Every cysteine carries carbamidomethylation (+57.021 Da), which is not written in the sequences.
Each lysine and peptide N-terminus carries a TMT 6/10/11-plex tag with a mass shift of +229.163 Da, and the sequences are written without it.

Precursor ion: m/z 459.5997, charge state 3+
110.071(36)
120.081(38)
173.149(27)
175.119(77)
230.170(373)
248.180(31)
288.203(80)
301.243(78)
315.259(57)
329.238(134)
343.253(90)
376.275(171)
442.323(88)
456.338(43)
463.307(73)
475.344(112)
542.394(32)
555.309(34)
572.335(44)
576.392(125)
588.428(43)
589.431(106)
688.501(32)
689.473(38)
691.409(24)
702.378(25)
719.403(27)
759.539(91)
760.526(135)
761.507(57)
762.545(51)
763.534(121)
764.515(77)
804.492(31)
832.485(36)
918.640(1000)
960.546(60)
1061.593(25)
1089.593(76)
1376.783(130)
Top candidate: RGEFIQEIR (very likely)
PTMs: only the fixed ones
Backbone bonds with an ion: 6 of 8
Measured neutral mass: 1375.777 Da
Order not fixed by the main ion series: R1-E3
Annotated peaks:
mz,ion
175.119,y1
288.203,y2
572.335,b3
719.403,b4
832.485,b5
960.546,b6
1089.593,b7
555.309,b3-NH3
702.378,b4-NH3
691.409,a4
804.492,a5
1061.593,a7
1376.783,precursor
120.081,imm F
230.170,intact tag

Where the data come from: In terms of species, the sample is from Homo sapiens. Experimental condition: material: esophageal biopsy; multiplexed: Barrett's esophagus, paired adjacent normal and non-Barrett's control biopsies. Protease: trypsin. Acquisition instrument: Q Exactive HF-X. Multiply charged fragments may be listed at their singly charged m/z, since the data were charge-deconvoluted.